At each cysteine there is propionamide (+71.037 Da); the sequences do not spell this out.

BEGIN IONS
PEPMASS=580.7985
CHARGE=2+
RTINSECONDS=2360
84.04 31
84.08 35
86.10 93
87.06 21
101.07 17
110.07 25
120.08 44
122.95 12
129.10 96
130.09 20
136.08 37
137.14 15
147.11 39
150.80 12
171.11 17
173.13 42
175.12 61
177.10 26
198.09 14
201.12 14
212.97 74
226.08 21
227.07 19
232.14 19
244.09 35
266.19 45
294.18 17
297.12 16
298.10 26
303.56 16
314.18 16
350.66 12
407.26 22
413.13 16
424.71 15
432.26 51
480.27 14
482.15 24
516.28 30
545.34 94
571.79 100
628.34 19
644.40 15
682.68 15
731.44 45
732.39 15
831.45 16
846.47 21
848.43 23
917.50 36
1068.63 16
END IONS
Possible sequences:
* QDADSVITVGR (confidence 0.99)
Elemental formula: C47H81N15O19
Theoretical neutral mass: 1159.5833 Da
Share of listed intensity explained: 50%
Observed mass: 1159.582 Da
Order not fixed by the main ion series: Q1-D2, T8-V9
What each peak is: {"Q-17 immonium": 84.04, "L/I immonium": 86.10, "a1": 101.07, "int TV-28": 173.13, "y1": 175.12, "int TV": 201.12, "b2-18": 226.08, "b2-17": 227.07, "y2": 232.14, "b2": 244.09, "b3-18": 297.12, "b3-17": 298.10, "y3-17": 314.18, "b4-17": 413.13, "y4": 432.26, "y5": 545.34, "precursor-18^2+": 571.79, "y6": 644.40, "y7": 731.44, "y8": 846.47, "y9": 917.50}

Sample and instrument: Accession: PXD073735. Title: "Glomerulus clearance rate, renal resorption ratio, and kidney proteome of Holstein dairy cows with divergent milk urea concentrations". Biological source: Bos taurus. Sample conditions: strain: German Holstein; material: kidney cortex and medulla; medium: total mixed ration, 15% crude protein. Enzymatic digestion was performed using trypsin. Spectra were acquired on Q Exactive HF.